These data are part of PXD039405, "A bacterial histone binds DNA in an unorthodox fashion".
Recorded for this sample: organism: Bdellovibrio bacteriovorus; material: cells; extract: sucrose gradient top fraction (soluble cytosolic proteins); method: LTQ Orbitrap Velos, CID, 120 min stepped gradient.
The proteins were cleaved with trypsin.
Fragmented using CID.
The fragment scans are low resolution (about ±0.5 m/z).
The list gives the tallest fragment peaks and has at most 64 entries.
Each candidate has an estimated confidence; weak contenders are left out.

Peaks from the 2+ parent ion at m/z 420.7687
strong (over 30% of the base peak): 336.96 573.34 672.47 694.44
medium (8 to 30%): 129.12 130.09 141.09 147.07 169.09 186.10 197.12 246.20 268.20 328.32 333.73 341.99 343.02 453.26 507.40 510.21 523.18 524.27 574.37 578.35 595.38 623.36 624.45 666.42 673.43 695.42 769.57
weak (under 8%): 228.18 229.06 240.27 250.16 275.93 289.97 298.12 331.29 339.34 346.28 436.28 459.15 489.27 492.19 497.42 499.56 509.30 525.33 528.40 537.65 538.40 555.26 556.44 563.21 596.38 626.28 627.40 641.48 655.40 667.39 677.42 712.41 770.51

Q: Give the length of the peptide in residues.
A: It has 8 residues.

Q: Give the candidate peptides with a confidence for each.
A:
* APVK(+57.02)AAVK (90%)

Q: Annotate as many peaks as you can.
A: y1-H2O = 129.12, y1-NH3 = 130.09, a2 = 141.09, y1 = 147.07, b2 = 169.09, y2-H2O = 228.18, a3 = 240.27, y2 = 246.20, b3-H2O = 250.16, b3 = 268.20, y6^2+ = 336.96, b4-NH3 = 436.28, b4 = 453.26, y5 = 573.34, y5 13C = 574.37, b6-NH3 = 578.35, b6 = 595.38, b6 13C = 596.38, y6-NH3 = 655.40, a7 = 666.42, y6 = 672.47, y6 13C = 673.43, b7-NH3 = 677.42, b7 = 694.44, b7 13C = 695.42, y7 = 769.57, y7 13C = 770.51

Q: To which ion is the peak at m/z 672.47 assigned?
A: m/z 672.47 is y6: the last 6 residues (VKAAVK), charge 1+.

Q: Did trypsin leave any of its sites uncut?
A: None were missed.

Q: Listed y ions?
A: y1, y2, y5, y6 and y7.

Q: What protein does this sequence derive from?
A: Translation initiation factor IF-2 (infB, Q6MMS6, Bdellovibrio bacteriovorus), residues 162 to 169.